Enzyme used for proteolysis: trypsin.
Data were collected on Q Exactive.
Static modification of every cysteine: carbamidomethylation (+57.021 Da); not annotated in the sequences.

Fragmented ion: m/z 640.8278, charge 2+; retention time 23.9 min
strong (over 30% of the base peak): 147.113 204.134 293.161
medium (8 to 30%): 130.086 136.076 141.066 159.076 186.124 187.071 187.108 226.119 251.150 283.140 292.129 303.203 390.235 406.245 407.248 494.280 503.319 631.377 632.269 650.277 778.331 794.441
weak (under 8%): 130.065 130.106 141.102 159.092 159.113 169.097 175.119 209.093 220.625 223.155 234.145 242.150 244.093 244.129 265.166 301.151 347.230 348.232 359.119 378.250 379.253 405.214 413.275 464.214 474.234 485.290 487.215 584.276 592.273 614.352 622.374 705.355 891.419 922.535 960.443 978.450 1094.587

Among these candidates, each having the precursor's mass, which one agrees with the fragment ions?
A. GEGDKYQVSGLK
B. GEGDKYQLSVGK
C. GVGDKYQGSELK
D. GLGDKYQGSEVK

Option B: GEGDKYQLSVGK. The counts of b and y ions that match are 12 for A, 17 for B, 1 for C and 1 for D.

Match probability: 99%
Fragment annotation:
y2: 204.134
y1: 147.113
b2: 187.071
a2: 159.076
y1-17: 130.086
y4: 390.235
y2-18: 186.124
y3: 303.203
y7: 794.441
int YQ: 292.129
y5: 503.319
y2-17: 187.108
b6-18: 632.269
Imm-Y: 136.076
b6: 650.277
b7: 778.331
y6: 631.377
b8: 891.419
b9: 978.450
int DK: 244.129
b4: 359.119
y10: 1094.587
b3: 244.093
int YQL: 405.214
b5: 487.215
y8: 922.535
y6-17: 614.352
b9-18: 960.443
int GDKY: 464.214
int QL: 242.150
int GDK: 301.151